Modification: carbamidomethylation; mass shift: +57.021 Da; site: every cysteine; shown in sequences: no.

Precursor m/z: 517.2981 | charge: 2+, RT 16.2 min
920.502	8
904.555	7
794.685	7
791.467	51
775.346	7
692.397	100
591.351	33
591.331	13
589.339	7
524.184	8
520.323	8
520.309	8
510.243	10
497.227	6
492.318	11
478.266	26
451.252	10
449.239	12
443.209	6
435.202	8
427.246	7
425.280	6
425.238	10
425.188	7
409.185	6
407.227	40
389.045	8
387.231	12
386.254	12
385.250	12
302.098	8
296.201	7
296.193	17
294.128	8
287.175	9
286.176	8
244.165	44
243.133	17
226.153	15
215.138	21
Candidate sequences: {"ELVTIAYPK": 0.99}
Mods: none; Mass error: -3.8 ppm; Bond coverage: 7 of 8; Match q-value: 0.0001; Protein: Adenylate cyclase (CYR1, P08678)
Ions assigned: 215.138 -> a2; 226.153 -> y2-H2O; 243.133 -> b2; 244.165 -> y2; 286.176 -> internal TIA; 387.231 -> y7-H2O(2+); 407.227 -> y3; 425.238 -> b4-H2O; 449.239 -> internal TIAY; 478.266 -> y4; 591.351 -> y5; 692.397 -> y6; 791.467 -> y7; 904.555 -> y8

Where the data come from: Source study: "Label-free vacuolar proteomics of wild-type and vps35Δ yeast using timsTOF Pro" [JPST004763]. Sample: Saccharomyces cerevisiae. Sample details: strain: BY4741; material: isolated vacuoles; genotype: vps35 deletion; time: stationary phase. The proteins had been digested by trypsin. Mass spectrometer used: timsTOF Pro.